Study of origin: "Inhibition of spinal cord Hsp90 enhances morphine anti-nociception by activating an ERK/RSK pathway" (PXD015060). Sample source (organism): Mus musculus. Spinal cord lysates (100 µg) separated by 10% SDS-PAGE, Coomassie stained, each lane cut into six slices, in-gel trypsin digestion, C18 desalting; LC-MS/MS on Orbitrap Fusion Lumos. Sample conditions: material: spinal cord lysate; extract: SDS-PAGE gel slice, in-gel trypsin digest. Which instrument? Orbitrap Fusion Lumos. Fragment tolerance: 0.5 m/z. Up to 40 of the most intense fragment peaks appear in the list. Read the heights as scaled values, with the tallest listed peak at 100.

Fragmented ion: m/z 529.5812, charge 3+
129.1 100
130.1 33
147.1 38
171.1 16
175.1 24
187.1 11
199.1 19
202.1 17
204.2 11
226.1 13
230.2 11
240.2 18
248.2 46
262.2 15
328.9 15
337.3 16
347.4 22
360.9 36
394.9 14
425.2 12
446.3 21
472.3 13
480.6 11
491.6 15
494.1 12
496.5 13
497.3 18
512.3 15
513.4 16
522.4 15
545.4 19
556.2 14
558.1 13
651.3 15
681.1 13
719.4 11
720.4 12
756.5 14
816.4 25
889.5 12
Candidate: KGEDSS(+79.97)DDKVVVTK
Estimated probability: 50%
Other possibilities: KGEDS(+79.97)SDDKVVVTK [50%]
These differ only in where the modification sits.
Source protein: Neurofilament medium polypeptide (Nefm, P08553)
Organism: Mus musculus
Neutral mass: 1585.722 Da
Peak assignments (first sequence):
129.1 100 y1-H2O
130.1 33 ?
147.1 38 y1
171.1 16 ?
175.1 24 ?
187.1 11 ?
199.1 19 ?
202.1 17 ?
204.2 11 ?
226.1 13 ?
230.2 11 ?
240.2 18 ?
248.2 46 y2
262.2 15 ?
328.9 15 ?
337.3 16 y6^2
347.4 22 y3
360.9 36 ?
394.9 14 y7^2
425.2 12 y11^3
446.3 21 y4
472.3 13 ?
480.6 11 ?
491.6 15 ?
494.1 12 ?
496.5 13 ?
497.3 18 prec-H3PO4^3
512.3 15 ?
513.4 16 ?
522.4 15 b10-H3PO4^2
545.4 19 y5
556.2 14 ?
558.1 13 ?
651.3 15 ?
681.1 13 y13-H3PO4^2
719.4 11 ?
720.4 12 ?
756.5 14 ?
816.4 25 ?
889.5 12 ?